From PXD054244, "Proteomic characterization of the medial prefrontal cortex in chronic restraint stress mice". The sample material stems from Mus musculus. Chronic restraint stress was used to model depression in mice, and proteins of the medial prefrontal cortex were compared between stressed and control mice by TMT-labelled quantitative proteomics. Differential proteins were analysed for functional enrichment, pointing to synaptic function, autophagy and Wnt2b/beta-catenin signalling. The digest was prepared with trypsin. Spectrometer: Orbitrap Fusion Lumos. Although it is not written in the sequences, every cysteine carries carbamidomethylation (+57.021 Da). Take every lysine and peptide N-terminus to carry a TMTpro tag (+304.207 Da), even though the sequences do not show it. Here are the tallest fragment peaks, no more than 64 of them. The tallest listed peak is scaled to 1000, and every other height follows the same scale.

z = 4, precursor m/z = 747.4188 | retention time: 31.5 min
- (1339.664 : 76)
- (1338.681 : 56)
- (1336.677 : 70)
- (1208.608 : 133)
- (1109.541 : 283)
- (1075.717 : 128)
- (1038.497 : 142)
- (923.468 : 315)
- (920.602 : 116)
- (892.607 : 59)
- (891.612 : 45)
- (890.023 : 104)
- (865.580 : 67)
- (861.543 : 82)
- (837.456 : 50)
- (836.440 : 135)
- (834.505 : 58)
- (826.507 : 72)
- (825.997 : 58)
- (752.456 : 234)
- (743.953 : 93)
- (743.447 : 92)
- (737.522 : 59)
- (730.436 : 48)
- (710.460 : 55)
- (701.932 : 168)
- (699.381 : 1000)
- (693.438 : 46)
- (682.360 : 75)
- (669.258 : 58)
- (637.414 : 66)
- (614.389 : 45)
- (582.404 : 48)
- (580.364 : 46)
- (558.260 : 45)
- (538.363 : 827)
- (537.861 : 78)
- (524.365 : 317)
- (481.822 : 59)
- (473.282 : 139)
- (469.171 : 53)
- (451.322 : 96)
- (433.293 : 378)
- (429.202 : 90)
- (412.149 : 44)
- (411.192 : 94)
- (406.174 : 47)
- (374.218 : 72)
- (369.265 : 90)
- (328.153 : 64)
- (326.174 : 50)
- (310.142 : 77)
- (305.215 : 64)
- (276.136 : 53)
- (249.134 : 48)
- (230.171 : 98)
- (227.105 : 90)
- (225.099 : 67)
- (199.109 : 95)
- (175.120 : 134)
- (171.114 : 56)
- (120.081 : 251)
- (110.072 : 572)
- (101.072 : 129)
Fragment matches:
  175.120 y1+ +R
  374.218 y3+ +AQ
  473.282 y4+ +V
  699.381 y6+ +PE
  836.440 y7+ +H
  923.468 y8+ +S
  1038.497 y9+ +D
  1109.541 y10+ +A
  1208.608 y11+ +V
  1336.677 y12+ +Q
  737.522 b1+ +K
  369.265 b1++
  865.580 b2+ +Q
  433.293 b2++
  481.822 b3++ +P
  1075.717 b4+ +I
  538.363 b4++
  637.414 b6++ +PT
  701.932 b7++ +E
  752.456 b8++ +T
  825.997 b9++ +F
  890.023 b10++ +Q
  682.360 y6-NH3+
  743.447 b8-H2O++
  743.953 b8-NH3++
  171.114 internal VA
  199.109 internal PT
  225.099 internal SH
  227.105 internal PE
  276.136 internal FQ
  310.142 internal PTE-H2O
  326.174 internal PEV
  328.153 internal PTE
  429.202 internal PTET
  101.072 imm Q
  110.072 imm H
  120.081 imm F
  305.215 cleaved tag
  826.507 b9++ isotope
Call: KQPIPTETFQVADSHPEVAQR (fairly confident)
Chemical formula: C120[13C]14H214N32[15N]4O40
Monoisotopic mass: 2985.6169 Da
Matched intensity: 79%
Bond coverage: 17 of 20
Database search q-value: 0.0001
Source protein: Semaphorin-7A (Sema7a, Q9QUR8)
Location: 368-388